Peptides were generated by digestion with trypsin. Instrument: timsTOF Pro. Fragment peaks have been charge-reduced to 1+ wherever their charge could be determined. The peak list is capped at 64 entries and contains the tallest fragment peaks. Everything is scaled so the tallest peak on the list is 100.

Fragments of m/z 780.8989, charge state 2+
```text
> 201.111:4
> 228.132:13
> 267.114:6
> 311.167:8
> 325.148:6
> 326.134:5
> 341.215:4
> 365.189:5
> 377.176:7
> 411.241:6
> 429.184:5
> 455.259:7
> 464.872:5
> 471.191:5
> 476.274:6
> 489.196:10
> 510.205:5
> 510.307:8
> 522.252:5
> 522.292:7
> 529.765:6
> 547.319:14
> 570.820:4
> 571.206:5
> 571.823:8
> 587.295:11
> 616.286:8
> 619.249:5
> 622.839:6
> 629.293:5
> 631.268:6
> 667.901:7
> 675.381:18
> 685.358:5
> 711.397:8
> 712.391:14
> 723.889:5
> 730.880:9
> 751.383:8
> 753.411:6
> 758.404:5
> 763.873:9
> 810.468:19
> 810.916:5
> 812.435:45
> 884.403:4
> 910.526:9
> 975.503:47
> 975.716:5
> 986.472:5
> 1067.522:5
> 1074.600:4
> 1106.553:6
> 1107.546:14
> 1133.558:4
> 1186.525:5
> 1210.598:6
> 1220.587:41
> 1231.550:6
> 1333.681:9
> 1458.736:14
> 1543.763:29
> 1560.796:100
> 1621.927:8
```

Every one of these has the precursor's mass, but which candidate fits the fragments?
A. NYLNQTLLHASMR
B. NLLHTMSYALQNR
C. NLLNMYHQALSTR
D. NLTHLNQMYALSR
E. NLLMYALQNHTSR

The answer is C. Matches among the b and y ions: 1 for A, 5 for B, 12 for C, 3 for D and 5 for E.

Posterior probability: 99%
Peak labels:
* 228.132 = b2
* 341.215 = b3
* 455.259 = b4
* 476.274 = y4
* 547.319 = y5
* 675.381 = y6
* 723.889 = y12^2
* 812.435 = y7
* 975.503 = y8
* 1067.522 = b9-H2O
* 1106.553 = y9
* 1220.587 = y10
* 1333.681 = y11
* 1560.796 = precursor